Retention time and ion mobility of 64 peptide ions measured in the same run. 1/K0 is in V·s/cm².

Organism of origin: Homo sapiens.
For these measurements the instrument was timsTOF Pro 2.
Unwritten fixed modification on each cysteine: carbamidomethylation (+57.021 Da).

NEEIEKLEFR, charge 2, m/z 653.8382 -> 1/K0 0.992, RT 53.4 min
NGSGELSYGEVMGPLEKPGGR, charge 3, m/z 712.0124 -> 1/K0 0.972, RT 65.0 min
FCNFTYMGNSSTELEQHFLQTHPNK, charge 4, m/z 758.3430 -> 1/K0 0.987, RT 75.1 min
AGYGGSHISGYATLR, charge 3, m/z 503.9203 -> 1/K0 0.857, RT 45.3 min
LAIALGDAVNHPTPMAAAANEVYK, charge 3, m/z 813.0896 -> 1/K0 0.996, RT 76.1 min
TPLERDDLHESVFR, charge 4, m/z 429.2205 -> 1/K0 0.814, RT 51.5 min
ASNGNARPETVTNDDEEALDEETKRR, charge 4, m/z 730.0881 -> 1/K0 0.961, RT 43.6 min
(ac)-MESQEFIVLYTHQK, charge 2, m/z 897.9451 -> 1/K0 1.188, RT 82.7 min
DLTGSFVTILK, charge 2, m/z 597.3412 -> 1/K0 0.946, RT 86.7 min
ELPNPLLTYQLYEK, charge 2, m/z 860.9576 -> 1/K0 1.135, RT 87.0 min
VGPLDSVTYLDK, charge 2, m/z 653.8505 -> 1/K0 0.976, RT 71.4 min
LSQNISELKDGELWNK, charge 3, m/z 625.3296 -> 1/K0 0.942, RT 62.7 min
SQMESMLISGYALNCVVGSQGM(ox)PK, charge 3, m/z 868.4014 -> 1/K0 1.087, RT 86.9 min
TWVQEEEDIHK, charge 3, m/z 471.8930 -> 1/K0 0.778, RT 43.6 min
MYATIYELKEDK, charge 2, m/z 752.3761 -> 1/K0 1.103, RT 56.0 min
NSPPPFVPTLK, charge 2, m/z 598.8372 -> 1/K0 0.926, RT 65.1 min
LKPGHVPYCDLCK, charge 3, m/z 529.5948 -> 1/K0 0.841, RT 40.1 min
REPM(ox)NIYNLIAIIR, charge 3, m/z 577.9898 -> 1/K0 0.854, RT 85.7 min
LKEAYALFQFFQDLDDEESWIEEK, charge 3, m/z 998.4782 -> 1/K0 1.091, RT 105.0 min
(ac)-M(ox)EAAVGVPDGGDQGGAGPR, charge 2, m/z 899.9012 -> 1/K0 1.138, RT 55.7 min
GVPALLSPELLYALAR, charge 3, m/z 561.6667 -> 1/K0 0.875, RT 103.6 min
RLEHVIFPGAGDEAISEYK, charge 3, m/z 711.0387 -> 1/K0 0.938, RT 62.1 min
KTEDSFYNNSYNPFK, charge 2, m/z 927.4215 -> 1/K0 1.132, RT 61.6 min
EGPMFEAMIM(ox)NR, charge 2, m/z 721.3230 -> 1/K0 1.012, RT 70.4 min
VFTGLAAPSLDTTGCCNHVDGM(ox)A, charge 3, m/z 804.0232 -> 1/K0 0.974, RT 71.4 min
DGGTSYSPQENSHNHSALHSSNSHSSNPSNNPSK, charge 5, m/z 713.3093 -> 1/K0 0.923, RT 14.3 min
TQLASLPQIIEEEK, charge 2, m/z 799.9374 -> 1/K0 1.070, RT 77.7 min
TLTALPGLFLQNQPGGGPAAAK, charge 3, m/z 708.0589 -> 1/K0 0.918, RT 86.9 min
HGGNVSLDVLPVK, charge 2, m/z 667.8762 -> 1/K0 0.978, RT 59.9 min
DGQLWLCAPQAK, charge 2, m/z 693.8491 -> 1/K0 1.016, RT 66.2 min
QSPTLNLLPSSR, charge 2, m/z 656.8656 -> 1/K0 0.972, RT 63.8 min
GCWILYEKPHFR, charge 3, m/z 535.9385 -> 1/K0 0.851, RT 59.3 min
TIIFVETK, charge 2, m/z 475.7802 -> 1/K0 0.847, RT 58.2 min
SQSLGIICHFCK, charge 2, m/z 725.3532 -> 1/K0 1.062, RT 57.4 min
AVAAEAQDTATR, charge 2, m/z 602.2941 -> 1/K0 0.907, RT 29.9 min
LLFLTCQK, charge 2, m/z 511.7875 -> 1/K0 0.865, RT 64.9 min
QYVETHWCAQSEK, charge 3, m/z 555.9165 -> 1/K0 0.863, RT 38.8 min
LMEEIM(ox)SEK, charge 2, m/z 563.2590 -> 1/K0 0.925, RT 42.4 min
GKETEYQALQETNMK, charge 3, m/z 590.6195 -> 1/K0 0.879, RT 42.4 min
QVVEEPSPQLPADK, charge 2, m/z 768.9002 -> 1/K0 1.053, RT 53.5 min
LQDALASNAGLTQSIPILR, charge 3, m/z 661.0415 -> 1/K0 0.951, RT 86.4 min
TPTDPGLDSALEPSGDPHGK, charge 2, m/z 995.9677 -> 1/K0 1.154, RT 53.1 min
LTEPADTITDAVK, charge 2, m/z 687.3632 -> 1/K0 1.015, RT 59.7 min
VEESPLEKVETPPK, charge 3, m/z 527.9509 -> 1/K0 0.859, RT 48.7 min
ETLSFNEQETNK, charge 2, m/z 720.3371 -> 1/K0 1.013, RT 44.7 min
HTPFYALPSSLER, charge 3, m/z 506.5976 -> 1/K0 0.858, RT 64.0 min
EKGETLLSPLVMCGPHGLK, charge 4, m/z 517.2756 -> 1/K0 0.879, RT 68.8 min
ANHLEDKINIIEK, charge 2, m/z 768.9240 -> 1/K0 1.101, RT 47.8 min
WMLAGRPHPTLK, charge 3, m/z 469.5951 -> 1/K0 0.830, RT 46.9 min
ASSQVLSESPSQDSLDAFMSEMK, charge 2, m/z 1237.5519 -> 1/K0 1.303, RT 87.1 min
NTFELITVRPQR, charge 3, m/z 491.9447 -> 1/K0 0.829, RT 60.1 min
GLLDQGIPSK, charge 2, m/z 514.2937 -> 1/K0 0.885, RT 57.7 min
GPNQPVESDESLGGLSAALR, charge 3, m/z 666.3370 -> 1/K0 0.964, RT 71.9 min
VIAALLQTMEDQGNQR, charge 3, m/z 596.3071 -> 1/K0 0.885, RT 76.5 min
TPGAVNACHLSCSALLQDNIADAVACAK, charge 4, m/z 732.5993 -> 1/K0 0.994, RT 77.6 min
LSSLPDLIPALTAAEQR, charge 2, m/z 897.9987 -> 1/K0 1.120, RT 94.4 min
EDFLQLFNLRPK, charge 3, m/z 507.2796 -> 1/K0 0.822, RT 89.4 min
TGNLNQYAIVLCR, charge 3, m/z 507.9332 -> 1/K0 0.818, RT 68.7 min
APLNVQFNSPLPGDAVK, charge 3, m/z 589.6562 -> 1/K0 0.911, RT 76.1 min
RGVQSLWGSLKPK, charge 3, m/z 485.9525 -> 1/K0 0.852, RT 54.2 min
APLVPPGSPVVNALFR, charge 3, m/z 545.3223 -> 1/K0 0.897, RT 89.8 min
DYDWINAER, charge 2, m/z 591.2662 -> 1/K0 0.920, RT 61.3 min
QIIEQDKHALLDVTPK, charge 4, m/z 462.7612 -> 1/K0 0.856, RT 55.6 min
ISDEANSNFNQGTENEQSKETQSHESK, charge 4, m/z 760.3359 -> 1/K0 0.972, RT 29.6 min